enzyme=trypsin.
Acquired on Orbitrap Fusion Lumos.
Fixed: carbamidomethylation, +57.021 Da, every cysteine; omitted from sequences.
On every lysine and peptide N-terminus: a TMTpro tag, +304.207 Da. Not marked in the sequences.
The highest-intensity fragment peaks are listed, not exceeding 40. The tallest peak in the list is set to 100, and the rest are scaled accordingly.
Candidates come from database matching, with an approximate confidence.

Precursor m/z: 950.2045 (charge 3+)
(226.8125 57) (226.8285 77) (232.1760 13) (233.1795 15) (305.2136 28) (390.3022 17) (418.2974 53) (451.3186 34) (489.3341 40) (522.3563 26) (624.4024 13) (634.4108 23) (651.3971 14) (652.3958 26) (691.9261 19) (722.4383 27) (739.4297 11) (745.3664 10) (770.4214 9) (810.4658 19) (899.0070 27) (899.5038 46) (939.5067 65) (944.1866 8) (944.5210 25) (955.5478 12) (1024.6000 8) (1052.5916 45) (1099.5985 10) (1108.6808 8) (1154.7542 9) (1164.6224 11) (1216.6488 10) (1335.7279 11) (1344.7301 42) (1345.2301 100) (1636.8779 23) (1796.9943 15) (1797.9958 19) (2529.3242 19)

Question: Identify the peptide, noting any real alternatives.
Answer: LAYSAELPAMDDLKAEAK
Match confidence: confident, 99%

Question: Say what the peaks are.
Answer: 305.2136 is intact tag | 390.3022 is a1 | 418.2974 is b1 | 451.3186 is y1 | 489.3341 is b2 | 522.3563 is y2 | 624.4024 is a3 | 634.4108 is y6^2+ | 651.3971 is y3 | 652.3958 is b3 | 691.9261 is y7^2+ | 722.4383 is y4 | 739.4297 is b4 | 810.4658 is b5 | 899.0070 is y11^2+ | 899.5038 is y11^2+ M+1 | 939.5067 is b6 | 944.5210 is prec-NH3^3+ | 955.5478 is y12^2+ | 1024.6000 is a7 | 1052.5916 is b7 | 1099.5985 is b15^2+ | 1796.9943 is y11 | 1797.9958 is y11 M+1

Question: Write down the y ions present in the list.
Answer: y1, y2, y3, y4, y6, y7, y11 and y12.

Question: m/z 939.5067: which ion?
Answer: m/z 939.5067 is b6: the first 6 residues (LAYSAE), charge 1+.

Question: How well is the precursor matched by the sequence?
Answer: +1.5 ppm, based on a calculated m/z of 950.2031.

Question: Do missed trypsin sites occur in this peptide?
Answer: Total missed: 1 (after K14).